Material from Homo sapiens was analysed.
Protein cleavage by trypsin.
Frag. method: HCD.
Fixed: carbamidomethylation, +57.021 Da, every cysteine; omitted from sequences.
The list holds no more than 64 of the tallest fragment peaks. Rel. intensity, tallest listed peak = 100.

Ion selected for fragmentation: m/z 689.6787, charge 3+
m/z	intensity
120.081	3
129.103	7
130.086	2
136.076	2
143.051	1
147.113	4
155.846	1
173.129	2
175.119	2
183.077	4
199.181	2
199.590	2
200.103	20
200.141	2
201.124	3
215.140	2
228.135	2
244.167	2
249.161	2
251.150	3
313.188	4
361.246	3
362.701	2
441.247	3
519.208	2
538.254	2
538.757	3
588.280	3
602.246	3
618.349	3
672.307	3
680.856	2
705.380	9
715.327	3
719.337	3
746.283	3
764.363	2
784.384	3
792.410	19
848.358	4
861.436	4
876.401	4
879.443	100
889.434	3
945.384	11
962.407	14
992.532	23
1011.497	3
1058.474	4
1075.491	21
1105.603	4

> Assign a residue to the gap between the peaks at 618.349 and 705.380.
It works out to 87.031, which fits serine (S) (residue mass 87.032).

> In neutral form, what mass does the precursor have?
A neutral mass of 2066.014 Da follows from (m/z − 1.00728) × 3.

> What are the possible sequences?
AQLQM(+15.99)MENLISSSQETIK, 0.90; else AQLQMM(+15.99)ENLISSSQETIK, 0.10
Same sequence; the site is what is uncertain.

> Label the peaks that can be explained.
y1 (147.113), y3 (361.246), y5 (618.349), y6 (705.380), y7 (792.410), y8 (879.443), y9 (992.532), y10 (1105.603), b2 (200.103), b3 (313.188), b4 (441.247), b5 (588.280), b7 (848.358), b8 (962.407), b9 (1075.491), y1-H2O (129.103), y1-NH3 (130.086), y8-H2O (861.436), b2-NH3 (183.077), b8-NH3 (945.384), b9-CH4SO (1011.497), b9-NH3 (1058.474), internal-IS-CO (173.129), internal-NL-CO (200.141), internal-IS (201.124), internal-TI (215.140), internal-NL (228.135)

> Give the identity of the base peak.
m/z 879.443 is due to y8, that is, the last 8 residues (SSSQETIK), charge 1+.

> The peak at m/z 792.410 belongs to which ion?
m/z 792.410 = y7; the last 7 residues (SSQETIK), charge 1+.

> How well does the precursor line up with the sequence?
Calculated m/z 689.6747 implies an error of +5.7 ppm.

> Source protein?
Inhibitory synaptic factor 2A (INSYN2A, Q6ZSG2), residues 360 to 377.